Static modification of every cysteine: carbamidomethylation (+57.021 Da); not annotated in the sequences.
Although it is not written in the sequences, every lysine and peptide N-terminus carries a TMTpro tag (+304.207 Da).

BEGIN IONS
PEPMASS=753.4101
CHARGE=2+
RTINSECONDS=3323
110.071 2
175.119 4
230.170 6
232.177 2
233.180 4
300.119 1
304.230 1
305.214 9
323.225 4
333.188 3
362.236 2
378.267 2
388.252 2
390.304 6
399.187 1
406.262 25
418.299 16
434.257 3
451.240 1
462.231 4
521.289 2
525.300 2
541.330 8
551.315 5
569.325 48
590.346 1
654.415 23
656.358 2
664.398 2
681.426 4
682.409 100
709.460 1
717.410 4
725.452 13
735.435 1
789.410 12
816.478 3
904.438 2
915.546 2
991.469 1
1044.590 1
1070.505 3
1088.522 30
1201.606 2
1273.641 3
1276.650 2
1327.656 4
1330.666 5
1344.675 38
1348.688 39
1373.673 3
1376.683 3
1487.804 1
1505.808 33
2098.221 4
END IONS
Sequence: LPSDVVEESAR
Assignment confidence: secure, 99%
Theoretical neutral mass: 1504.8058 Da; Precursor error: -0.1 ppm; Matched intensity: 26%; Bonds covered: 9 of 10; Observed mass: 1504.806 Da; Residues whose order the peaks leave open: S9-A10
Peaks accounted for: 175.119 [y1] | 333.188 [y3] | 462.231 [y4] | 789.410 [y7] | 904.438 [y8] | 991.469 [y9] | 1088.522 [y10] | 418.299 [b1] | 717.410 [b4] | 816.478 [b5] | 915.546 [b6] | 1044.590 [b7] | 1070.505 [y10-H2O] | 390.304 [a1] | 1505.808 [precursor] | 305.214 [cleaved tag]

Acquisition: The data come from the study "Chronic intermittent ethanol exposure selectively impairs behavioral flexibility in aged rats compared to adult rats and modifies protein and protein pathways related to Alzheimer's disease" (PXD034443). The sample material stems from Rattus norvegicus. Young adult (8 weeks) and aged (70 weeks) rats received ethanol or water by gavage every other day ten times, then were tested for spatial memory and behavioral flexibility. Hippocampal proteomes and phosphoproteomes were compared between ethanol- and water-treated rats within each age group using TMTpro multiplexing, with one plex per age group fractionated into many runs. Sample conditions: material: hippocampus; time: aged (70 weeks old at start); tmt mix: ethanol gavage and water gavage rats; fraction: 15. The protease here was trypsin. The peptides were measured on Q Exactive HF.